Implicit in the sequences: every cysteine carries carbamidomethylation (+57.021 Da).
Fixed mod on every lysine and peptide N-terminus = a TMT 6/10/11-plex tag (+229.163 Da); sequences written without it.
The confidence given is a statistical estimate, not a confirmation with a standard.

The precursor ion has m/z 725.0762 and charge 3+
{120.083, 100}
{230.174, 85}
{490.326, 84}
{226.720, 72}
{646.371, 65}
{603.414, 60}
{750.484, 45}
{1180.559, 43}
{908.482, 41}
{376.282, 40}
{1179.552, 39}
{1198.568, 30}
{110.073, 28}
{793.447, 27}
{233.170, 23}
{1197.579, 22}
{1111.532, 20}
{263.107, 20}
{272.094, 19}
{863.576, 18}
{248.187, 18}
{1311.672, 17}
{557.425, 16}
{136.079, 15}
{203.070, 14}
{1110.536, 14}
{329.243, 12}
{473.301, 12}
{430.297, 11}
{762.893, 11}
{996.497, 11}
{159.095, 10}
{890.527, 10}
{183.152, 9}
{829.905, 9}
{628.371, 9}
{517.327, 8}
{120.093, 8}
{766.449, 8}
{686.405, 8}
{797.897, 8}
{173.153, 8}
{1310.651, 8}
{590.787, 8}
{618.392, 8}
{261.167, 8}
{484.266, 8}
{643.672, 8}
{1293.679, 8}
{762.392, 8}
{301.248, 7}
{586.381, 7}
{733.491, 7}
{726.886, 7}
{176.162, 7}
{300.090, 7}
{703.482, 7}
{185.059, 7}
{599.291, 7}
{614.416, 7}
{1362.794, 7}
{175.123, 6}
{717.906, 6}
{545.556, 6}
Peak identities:
376.282 → y1
490.326 → y2
603.414 → y3
750.484 → y4
863.576 → y5
329.243 → b1
430.297 → b2
517.327 → b3
646.371 → b4
793.447 → b5
908.482 → b6
1110.536 → b8
1197.579 → b9
1310.651 → b10
473.301 → y2-NH3
586.381 → y3-NH3
1362.794 → y10-H2O
628.371 → b4-H2O
1179.552 → b9-H2O
301.248 → a1
185.059 → int DS-H2O
203.070 → int DS
233.170 → int LF-CO
261.167 → int LF
263.107 → int FD
120.083 → Imm-F
230.174 → tag ion
1180.559 → b9-H2O M+1
1198.568 → b9 M+1
Peptide call: VTSEFDSDSLLFLNK [0.99]
Modifications: only the fixed ones; Monoisotopic mass: 2172.1720 Da; Mass error: +16.0 ppm; Backbone bonds with an ion: 13 of 14; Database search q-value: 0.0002; Observed mass: 2172.207 Da; Order not fixed by the main ion series: S7-D8

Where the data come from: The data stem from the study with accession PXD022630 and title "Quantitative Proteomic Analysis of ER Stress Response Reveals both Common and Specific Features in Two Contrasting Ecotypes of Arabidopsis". In terms of species, the sample is from Arabidopsis thaliana. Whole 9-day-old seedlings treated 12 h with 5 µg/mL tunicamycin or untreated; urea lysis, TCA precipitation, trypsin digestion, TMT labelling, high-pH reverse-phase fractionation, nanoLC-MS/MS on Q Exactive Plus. Sample conditions: material: whole seedlings. The protease here was trypsin. Frag. method: HCD.